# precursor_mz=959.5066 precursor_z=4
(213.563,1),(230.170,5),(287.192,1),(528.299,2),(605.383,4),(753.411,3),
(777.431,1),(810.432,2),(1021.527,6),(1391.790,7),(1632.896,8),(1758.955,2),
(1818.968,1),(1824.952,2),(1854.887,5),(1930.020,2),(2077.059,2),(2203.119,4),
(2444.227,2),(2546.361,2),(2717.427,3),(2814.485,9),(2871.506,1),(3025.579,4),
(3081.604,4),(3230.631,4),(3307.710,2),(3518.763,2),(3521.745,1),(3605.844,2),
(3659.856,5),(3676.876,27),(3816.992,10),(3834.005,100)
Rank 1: [+229.1629]-GPSGPQGPGGPP[+15.9949]GP[+15.9949]K[+229.1629]GNSGEP[+15.9949]GAP[+15.9949]GSK[+229.1629]GDTGAK[+229.1629] (0.25); [+229.1629]-GPSGPQGPGGP[+15.9949]P[+15.9949]GPK[+229.1629]GNSGEP[+15.9949]GAP[+15.9949]GSK[+229.1629]GDTGAK[+229.1629] (0.10)
Precursor neutral mass: 3833.997 Da
Identified fragments for the first candidate: tag ion at 230.170 | b1 at 287.192 | b4 at 528.299 | y4 at 605.383 | b6 at 753.411 | y6 at 777.431 | b7 at 810.432 | b10 at 1021.527 | y10 at 1391.790 | y13 at 1632.896 | b15 at 1758.955 | y15 at 1818.968 | b17 at 1930.020 | y18 at 2077.059 | b20 at 2203.119 | b23 at 2444.227 | y22 at 2717.427 | y23 at 2814.485 | y24 at 2871.506 | y26 at 3025.579 | b29 at 3230.631 | y29 at 3307.710

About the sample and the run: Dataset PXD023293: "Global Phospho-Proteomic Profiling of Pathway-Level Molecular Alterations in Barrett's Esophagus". Biological source: Homo sapiens. Proteins were proteolysed with trypsin. Data were collected on Q Exactive HF-X. Processing: isotope clusters collapsed and converted to charge 1; other peaks left as measured.